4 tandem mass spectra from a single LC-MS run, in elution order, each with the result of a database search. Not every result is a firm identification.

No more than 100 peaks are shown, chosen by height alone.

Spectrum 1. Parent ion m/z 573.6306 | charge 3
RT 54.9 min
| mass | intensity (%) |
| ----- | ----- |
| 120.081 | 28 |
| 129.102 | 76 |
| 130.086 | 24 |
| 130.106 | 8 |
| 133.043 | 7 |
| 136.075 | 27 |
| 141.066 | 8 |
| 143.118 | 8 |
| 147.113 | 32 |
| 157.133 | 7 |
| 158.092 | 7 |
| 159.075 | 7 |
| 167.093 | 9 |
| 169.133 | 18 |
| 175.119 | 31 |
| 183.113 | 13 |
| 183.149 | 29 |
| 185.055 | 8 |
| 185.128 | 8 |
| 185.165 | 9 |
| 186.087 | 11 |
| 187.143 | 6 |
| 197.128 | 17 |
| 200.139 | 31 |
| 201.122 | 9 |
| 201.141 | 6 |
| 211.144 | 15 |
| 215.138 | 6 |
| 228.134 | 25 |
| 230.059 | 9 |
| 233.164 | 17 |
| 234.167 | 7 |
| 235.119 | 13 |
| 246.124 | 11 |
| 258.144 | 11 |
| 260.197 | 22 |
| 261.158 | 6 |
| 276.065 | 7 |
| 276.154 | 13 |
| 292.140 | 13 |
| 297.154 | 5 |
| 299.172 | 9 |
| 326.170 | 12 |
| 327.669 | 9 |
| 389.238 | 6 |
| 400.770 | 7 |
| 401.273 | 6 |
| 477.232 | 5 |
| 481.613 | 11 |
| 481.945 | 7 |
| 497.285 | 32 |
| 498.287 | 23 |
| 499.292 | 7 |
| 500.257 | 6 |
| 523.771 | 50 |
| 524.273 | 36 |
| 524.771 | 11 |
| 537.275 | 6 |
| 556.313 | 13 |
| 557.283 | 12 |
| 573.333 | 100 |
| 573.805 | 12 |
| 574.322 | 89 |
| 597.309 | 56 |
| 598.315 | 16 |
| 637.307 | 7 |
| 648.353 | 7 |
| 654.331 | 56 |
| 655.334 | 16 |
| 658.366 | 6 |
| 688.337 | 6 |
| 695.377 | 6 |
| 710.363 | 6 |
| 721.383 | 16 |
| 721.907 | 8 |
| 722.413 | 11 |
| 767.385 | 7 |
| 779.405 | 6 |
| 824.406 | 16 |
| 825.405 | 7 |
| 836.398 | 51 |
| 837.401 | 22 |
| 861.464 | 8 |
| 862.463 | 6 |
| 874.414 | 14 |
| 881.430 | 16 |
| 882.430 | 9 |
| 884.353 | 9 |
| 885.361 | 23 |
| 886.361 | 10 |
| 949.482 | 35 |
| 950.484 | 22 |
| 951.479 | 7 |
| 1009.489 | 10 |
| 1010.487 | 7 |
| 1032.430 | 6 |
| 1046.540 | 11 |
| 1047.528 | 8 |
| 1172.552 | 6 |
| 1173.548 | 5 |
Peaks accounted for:
175.119  y1
500.257  y4
597.309  y5
215.138  b2
767.385  b6
881.430  b7
158.092  y1-NH3
197.128  b2-H2O
187.143  a2
598.315  y5 M+1
882.430  b7 M+1
Peptide matches:
  LTNH[+57.0215]MINLQPSHTR (very low, 30%)
  LTNHM[+57.0215]INLQPSHTR (very low, 5%)
Too few site-determining ions to place the modification firmly.
Neutral mass: 1717.870 Da

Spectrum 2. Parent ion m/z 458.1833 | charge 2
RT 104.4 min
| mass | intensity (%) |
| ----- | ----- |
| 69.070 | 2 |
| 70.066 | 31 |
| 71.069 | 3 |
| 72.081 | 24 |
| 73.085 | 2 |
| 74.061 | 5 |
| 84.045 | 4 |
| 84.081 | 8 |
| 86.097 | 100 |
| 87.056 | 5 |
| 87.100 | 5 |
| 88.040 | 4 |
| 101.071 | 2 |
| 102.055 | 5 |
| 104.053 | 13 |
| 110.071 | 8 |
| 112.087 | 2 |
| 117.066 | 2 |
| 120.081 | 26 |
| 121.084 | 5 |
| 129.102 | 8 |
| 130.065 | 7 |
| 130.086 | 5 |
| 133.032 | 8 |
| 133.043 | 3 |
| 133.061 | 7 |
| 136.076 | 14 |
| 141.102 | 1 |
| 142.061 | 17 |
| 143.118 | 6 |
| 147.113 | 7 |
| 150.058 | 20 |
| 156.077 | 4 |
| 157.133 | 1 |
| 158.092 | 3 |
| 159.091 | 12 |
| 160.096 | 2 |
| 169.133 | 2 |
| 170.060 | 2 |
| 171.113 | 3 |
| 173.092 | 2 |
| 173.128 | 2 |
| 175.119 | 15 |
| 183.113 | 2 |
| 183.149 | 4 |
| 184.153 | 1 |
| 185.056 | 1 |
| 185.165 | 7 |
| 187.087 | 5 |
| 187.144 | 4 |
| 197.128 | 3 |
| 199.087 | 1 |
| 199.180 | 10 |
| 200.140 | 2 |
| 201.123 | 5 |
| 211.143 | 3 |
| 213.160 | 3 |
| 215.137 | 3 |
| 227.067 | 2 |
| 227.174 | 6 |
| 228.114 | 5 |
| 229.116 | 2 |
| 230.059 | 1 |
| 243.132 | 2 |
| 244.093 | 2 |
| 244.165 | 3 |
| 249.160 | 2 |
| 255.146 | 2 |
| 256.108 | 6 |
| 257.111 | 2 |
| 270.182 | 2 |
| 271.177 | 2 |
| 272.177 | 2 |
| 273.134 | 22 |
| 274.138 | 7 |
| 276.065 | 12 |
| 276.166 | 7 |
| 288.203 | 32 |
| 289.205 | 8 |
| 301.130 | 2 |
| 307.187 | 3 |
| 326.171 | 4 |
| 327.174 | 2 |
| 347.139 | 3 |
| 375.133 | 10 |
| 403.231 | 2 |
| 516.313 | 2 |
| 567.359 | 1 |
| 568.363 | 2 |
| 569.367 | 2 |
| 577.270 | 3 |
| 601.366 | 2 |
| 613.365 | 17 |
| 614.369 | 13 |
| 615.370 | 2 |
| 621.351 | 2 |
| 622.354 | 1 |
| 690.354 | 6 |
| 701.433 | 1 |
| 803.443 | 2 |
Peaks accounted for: -
Peptide matches: no confident match
Neutral mass: 914.352 Da

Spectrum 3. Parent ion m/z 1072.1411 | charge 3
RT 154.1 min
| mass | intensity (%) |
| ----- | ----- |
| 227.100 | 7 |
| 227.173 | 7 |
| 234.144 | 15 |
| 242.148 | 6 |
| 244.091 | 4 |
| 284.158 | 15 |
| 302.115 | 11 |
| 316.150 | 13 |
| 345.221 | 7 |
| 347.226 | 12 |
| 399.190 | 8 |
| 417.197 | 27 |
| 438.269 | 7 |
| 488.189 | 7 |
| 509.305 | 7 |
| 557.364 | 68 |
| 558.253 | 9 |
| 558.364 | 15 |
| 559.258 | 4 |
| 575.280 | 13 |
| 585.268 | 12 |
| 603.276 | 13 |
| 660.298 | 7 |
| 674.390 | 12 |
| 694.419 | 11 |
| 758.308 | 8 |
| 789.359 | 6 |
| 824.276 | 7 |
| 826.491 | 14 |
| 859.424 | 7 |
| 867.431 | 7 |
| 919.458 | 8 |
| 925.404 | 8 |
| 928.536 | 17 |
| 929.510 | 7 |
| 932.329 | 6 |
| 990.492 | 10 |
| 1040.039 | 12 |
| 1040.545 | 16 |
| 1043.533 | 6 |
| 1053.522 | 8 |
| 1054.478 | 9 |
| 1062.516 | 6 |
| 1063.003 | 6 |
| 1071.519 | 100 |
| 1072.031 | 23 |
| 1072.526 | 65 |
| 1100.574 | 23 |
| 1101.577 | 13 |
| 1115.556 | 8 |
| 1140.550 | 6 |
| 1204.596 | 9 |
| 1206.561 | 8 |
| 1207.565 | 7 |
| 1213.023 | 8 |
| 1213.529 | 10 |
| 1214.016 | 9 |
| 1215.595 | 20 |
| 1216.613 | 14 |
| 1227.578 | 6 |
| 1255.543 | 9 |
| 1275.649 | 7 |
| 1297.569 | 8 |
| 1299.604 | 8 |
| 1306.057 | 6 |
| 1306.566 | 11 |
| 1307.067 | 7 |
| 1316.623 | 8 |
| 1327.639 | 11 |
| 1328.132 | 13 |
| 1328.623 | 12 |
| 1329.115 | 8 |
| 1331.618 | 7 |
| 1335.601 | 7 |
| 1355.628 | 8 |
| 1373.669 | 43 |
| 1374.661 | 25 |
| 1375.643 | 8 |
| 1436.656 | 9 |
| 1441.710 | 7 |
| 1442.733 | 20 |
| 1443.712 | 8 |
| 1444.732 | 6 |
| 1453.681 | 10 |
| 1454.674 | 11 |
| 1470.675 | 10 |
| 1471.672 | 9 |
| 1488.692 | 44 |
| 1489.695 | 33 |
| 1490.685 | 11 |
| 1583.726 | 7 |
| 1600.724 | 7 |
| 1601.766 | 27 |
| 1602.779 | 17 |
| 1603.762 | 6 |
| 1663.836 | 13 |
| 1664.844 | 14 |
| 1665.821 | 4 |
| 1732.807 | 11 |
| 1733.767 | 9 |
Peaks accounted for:
234.144  y2
347.226  y3
557.364  y5
694.419  y6
928.536  y8
1043.533  y9
1100.574  y10
1215.595  y11
1316.623  y12
1373.669  y13
1488.692  y14
1601.766  y15
1732.807  y16
1054.478  y19^2
1213.023  y22^2
1306.057  y23^2
417.197  b4
603.276  b5
789.359  b6
1299.604  y12-NH3
1355.628  y13-H2O
1470.675  y14-H2O
1297.569  y23-NH3^2
284.158  b3-H2O
399.190  b4-H2O
585.268  b5-H2O
575.280  a5
227.173  int. LI
302.115  int. DW
316.150  int. SLD
488.189  int. DWW
558.364  y5 M+1
1101.577  y10 M+1
1213.529  y22^2 M+1
1306.566  y23^2 M+1
1307.067  y23^2 M+2
1374.661  y13 M+1
1471.672  y14-H2O M+1
1489.695  y14 M+1
1602.779  y15 M+1
Peptide matches:
  TSLDWWTTDTC[+57.0215]NMIN[+0.9840]GTDGDSFHPLISK via the M+1 peak (fairly high, 90%)
Neutral mass: 3213.401 Da (M+1 peak)

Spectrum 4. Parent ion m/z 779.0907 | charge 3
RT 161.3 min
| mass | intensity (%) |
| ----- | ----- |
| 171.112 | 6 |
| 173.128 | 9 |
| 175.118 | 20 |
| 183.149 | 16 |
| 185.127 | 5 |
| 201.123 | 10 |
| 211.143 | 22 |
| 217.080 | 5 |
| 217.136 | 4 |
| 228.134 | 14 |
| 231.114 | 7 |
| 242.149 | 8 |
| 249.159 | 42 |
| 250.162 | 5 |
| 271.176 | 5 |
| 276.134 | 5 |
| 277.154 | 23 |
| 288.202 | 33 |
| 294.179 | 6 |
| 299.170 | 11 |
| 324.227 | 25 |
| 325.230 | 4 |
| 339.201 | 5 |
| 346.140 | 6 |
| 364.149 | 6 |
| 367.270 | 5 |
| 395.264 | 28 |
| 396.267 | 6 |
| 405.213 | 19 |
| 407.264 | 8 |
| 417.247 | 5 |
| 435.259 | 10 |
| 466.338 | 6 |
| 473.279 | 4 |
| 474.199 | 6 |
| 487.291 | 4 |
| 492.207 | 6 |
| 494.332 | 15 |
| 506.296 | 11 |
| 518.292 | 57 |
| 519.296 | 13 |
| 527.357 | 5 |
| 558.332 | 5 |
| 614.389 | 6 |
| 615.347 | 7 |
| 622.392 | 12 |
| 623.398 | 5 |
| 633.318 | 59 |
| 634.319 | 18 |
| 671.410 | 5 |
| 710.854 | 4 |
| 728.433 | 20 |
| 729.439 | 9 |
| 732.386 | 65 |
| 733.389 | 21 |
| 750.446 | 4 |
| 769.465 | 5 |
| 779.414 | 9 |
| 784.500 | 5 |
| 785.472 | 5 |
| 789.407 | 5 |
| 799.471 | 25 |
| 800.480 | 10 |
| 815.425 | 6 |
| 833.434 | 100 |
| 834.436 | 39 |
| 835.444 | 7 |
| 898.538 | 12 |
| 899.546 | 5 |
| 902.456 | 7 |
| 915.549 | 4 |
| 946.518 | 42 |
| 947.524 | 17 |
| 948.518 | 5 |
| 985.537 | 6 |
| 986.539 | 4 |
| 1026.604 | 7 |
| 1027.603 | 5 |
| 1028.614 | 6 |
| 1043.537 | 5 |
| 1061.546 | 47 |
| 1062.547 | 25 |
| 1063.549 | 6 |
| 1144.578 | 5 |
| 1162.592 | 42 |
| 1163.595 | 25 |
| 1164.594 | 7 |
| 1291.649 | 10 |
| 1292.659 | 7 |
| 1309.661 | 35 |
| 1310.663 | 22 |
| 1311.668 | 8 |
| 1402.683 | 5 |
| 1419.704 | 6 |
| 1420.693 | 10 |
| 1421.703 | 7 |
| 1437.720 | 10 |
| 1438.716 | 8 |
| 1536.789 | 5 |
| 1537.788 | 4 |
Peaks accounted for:
175.118  y1
288.202  y2
417.247  y3
518.292  y4
633.318  y5
732.386  y6
833.434  y7
946.518  y8
1061.546  y9
1162.592  y10
1309.661  y11
1437.720  y12
1536.789  y13
277.154  b2
405.213  b3
615.347  b5
728.433  b6
799.471  b7
898.538  b8
1026.604  b9
271.176  y2-NH3
815.425  y7-H2O
1043.537  y9-H2O
1144.578  y10-H2O
1291.649  y11-H2O
1419.704  y12-H2O
1420.693  y12-NH3
710.854  y12-NH3^2
249.159  a2
171.112  int. AV
173.128  int. TV-CO
183.149  int. PL-CO
185.127  int. LA
201.123  int. TV
211.143  int. PL
217.080  int. TN[+0.9840]
228.134  int. VQ
242.149  int. LQ
276.134  int. QF
299.170  int. AVQ
324.227  int. PLL
339.201  int. LQP
346.140  int. FTN[+0.9840]-H2O
364.149  int. FTN[+0.9840]
395.264  int. PLLA
492.207  int. QFTN[+0.9840]
494.332  int. PLLAV
622.392  int. PLLAVQ
250.162  a2 M+1
325.230  int. PLL M+1
396.267  int. PLLA M+1
519.296  y4 M+1
623.398  int. PLLAVQ M+1
634.319  y5 M+1
729.439  b6 M+1
733.389  y6 M+1
800.480  b7 M+1
834.436  y7 M+1
835.444  y7 M+2
899.546  b8 M+1
947.524  y8 M+1
1027.603  b9 M+1
1028.614  b9 M+2
1062.547  y9 M+1
1063.549  y9 M+2
1163.595  y10 M+1
1164.594  y10 M+2
1292.659  y11-H2O M+1
1310.663  y11 M+1
1311.668  y11 M+2
1421.703  y12-NH3 M+1
1438.716  y12 M+1
1537.788  y13 M+1
Peptide matches:
  YLQPLLAVQFTN[+0.9840]LTVDTEIR (high, 99%)
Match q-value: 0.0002; Neutral mass: 2334.250 Da

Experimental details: Sample organism: Mus musculus. Experimental condition: genotype: wild type. The proteins were cleaved with trypsin. How were the spectra acquired? On Q Exactive Plus, using HCD.